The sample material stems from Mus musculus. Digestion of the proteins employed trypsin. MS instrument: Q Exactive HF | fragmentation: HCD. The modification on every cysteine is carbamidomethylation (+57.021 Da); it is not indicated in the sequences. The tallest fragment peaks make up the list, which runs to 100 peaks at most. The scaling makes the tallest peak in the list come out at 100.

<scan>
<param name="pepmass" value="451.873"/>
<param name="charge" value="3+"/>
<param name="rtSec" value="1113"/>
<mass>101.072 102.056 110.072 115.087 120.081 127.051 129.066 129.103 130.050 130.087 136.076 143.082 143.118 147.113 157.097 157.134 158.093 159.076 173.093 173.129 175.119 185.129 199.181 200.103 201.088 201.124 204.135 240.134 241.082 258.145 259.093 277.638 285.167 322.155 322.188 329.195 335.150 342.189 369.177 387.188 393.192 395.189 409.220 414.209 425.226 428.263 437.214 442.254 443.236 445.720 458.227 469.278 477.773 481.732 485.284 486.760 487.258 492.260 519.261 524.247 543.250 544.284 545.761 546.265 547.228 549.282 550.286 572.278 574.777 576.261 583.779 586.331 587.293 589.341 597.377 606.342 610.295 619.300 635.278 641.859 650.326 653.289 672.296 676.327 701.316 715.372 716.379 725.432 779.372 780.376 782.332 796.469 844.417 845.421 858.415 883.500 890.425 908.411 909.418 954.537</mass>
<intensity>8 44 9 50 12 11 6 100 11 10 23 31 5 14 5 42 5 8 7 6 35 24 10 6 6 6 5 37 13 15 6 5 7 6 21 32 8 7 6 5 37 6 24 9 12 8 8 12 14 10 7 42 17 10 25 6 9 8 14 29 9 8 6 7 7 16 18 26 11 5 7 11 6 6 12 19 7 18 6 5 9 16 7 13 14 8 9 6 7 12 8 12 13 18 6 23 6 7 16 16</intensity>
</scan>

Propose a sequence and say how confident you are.
RQGTEEEDSFR
ID confidence: firm
Runners-up: none close

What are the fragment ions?
  101.072 immonium Q
  102.056 immonium E
  120.081 immonium F
  158.093 y1-17
  175.119 y1
  277.638 b5-18(2+)
  285.167 b2
  322.188 y2
  342.189 b3
  409.220 y3
  425.226 b4-18
  443.236 b4
  524.247 y4
  544.284 a5
  572.278 b5
  635.278 y5-18
  653.289 y5
  701.316 b6
  782.332 y6
Likely interfering peptide: LAEKEETGVAM(+15.99)R (3+), giving b2 185.129, y2 322.155, y3 393.192, y4 492.260, y5 549.282, y6 650.326, y7 779.372, b8 858.415, y8 908.411